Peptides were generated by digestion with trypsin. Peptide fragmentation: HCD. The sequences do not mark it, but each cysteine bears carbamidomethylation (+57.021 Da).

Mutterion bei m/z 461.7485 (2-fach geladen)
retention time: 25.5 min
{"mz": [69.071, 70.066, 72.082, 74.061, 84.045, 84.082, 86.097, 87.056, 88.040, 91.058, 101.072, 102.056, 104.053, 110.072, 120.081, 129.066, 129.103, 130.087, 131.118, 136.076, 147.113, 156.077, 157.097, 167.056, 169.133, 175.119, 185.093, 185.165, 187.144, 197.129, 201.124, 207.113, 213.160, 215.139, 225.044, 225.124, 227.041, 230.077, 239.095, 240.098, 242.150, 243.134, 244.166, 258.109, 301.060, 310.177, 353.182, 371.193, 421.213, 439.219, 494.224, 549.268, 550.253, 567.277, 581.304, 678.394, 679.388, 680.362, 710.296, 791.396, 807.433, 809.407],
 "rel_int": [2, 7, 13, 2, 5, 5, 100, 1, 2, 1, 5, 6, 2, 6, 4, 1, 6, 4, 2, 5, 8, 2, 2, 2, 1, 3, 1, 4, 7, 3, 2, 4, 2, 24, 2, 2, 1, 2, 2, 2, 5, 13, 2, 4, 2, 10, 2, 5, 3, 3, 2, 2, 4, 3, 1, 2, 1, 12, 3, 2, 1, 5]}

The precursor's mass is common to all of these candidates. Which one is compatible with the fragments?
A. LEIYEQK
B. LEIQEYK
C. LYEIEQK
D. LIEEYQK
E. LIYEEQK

B, peptide LEIQEYK. b and y ions matched: 5 for A, 7 for B, 2 for C, 3 for D and 2 for E.

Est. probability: 99%
Fragment annotation:
| m/z | ion |
|---|---|
| 84.045 | imm(E-H2O) |
| 84.082 | imm(K-NH3) |
| 86.097 | imm(L/I) |
| 101.072 | imm(Q) |
| 102.056 | imm(E) |
| 129.103 | y1-H2O |
| 130.087 | y1-NH3 |
| 136.076 | imm(Y) |
| 147.113 | y1 |
| 215.139 | a2 |
| 225.124 | b2-H2O |
| 240.098 | internal QE-H2O |
| 242.150 | internal IQ |
| 243.134 | b2 |
| 258.109 | internal QE |
| 310.177 | y2 |
| 353.182 | internal EIQ-H2O |
| 371.193 | internal EIQ |
| 421.213 | y3-H2O |
| 439.219 | y3 |
| 549.268 | y4-H2O |
| 550.253 | y4-NH3 |
| 567.277 | y4 |
| 680.362 | y5 |
| 791.396 | y6-H2O |
| 809.407 | y6 |